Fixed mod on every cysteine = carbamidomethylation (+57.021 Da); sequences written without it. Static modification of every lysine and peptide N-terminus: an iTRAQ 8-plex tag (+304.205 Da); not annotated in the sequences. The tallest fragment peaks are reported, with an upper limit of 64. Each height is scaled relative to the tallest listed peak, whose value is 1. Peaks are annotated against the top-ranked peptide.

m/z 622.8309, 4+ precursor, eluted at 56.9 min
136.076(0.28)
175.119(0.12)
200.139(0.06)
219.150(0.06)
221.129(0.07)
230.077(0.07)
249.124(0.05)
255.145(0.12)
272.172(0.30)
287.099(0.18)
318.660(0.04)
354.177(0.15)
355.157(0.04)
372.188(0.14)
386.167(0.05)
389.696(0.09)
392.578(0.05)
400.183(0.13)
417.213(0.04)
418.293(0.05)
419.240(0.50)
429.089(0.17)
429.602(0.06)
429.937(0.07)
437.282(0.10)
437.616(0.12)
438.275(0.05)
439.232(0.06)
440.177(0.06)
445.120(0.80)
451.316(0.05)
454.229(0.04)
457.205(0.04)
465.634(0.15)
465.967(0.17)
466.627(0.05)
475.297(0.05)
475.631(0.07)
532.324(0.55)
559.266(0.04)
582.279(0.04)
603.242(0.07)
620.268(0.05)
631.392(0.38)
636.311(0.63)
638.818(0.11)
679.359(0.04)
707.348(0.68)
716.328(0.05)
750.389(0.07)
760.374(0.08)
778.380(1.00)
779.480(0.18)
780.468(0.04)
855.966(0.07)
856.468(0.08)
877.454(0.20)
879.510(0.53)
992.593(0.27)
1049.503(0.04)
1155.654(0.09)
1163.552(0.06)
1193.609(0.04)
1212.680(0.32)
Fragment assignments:
136.076,Imm-Y
175.119,y1
221.129,int TF-CO
230.077,int DN
249.124,int TF
255.145,y2-NH3
272.172,y2
287.099,int GDN
386.167,int VGDN
400.183,int GDNI
419.240,y3
532.324,y4
631.392,y5
636.311,b3
679.359,a4
707.348,b4
750.389,a5
760.374,b5-H2O
778.380,b5
855.966,y15^2+
856.468,y15^2+ isotope
877.454,b6
879.510,y7
992.593,y8
1049.503,b8
1155.654,y9
1163.552,b9
1212.680,y10
What it could be:
1. DTDAAVGDNIGYITFVLFPR: 99%
Monoisotopic mass: 2487.2952 Da; Error: -0.3 ppm; Share of listed intensity explained: 67%; Cleavages seen: 15 of 19; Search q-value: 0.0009; Protein: Actin-related protein 2/3 complex subunit 2 (Arpc2, P85970); Protein positions: 211-230; Residues whose order the peaks leave open: D1-D3, G7-D8, T14-F15

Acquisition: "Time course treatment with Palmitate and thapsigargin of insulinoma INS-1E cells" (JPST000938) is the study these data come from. The sample derives from Rattus rattus. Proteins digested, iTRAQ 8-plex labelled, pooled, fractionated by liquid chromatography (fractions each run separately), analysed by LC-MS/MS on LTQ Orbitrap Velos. Protease used: trypsin. Mass spectrometer: LTQ Orbitrap Velos. Fragmentation method: HCD.